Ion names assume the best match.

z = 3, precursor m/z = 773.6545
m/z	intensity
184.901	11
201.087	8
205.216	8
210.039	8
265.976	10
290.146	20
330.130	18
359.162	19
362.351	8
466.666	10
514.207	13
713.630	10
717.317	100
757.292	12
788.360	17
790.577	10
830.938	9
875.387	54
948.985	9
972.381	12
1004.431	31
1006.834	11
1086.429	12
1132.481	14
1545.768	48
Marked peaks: 717.317 = y6, 875.387 = y8, 1004.431 = y9, 290.146 = y2, 359.162 = y6++, 788.360 = y7, 1132.481 = y10, 514.207 = b4, 1086.429 = b9, 972.381 = b8, 757.292 = b6
Leading candidate: DFHNENTNNTQESAPNTDDR
Confidence in the match: 0.99
Modifications: none; Chemical formula: C91H135N31O41; Monoisotopic mass: 2317.9432 Da; Precursor mass error: -0.6 ppm; Explained intensity: 63%; Cleavages seen: 10 of 19; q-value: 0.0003; From protein: COPII coat assembly protein SEC16 (SEC16, P48415); Measured neutral mass: 2317.942 Da

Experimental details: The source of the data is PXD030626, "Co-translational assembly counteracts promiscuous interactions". Organism: Saccharomyces cerevisiae. Conditions of this sample: material: affinity pull-down eluate. The peptides come from proteins digested with trypsin. Data were collected on Orbitrap Fusion Lumos. Processing: isotope clusters collapsed and converted to charge 1; other peaks left as measured.